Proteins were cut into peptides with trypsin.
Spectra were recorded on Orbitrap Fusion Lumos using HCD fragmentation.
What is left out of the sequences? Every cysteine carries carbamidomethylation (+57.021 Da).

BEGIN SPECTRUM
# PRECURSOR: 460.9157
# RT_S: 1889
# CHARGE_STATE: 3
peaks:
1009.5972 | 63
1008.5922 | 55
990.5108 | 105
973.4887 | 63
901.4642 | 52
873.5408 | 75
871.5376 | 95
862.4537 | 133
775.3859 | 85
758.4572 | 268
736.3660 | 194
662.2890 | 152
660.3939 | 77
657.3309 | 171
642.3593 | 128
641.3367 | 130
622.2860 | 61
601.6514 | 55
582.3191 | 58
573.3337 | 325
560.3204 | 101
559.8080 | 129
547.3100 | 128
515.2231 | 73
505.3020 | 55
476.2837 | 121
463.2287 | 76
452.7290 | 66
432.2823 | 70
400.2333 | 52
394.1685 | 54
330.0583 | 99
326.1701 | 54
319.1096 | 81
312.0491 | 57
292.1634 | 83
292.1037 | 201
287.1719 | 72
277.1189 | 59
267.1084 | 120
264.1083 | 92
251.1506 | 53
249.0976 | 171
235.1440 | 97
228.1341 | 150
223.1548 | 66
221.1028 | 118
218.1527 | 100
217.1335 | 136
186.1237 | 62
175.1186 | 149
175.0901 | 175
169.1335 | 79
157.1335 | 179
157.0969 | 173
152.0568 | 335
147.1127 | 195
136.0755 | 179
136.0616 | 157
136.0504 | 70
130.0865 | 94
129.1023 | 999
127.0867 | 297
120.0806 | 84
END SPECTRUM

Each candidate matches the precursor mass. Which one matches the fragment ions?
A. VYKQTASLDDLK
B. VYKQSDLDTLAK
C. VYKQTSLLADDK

B, that is, VYKQSDLDTLAK. Matches among the b and y ions: 5 for A, 9 for B and 5 for C.

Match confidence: confident
Assignments: y1-H2O = 129.1023 | y1-NH3 = 130.0865 | imm(Y) = 136.0755 | y1 = 147.1127 | y2 = 218.1527 | a2 = 235.1440 | y4 = 432.2823 | y5 = 547.3100 | y10++ = 559.8080 | y11++ = 641.3367 | y6 = 660.3939 | y8 = 862.4537 | y9-NH3 = 973.4887 | y9 = 990.5108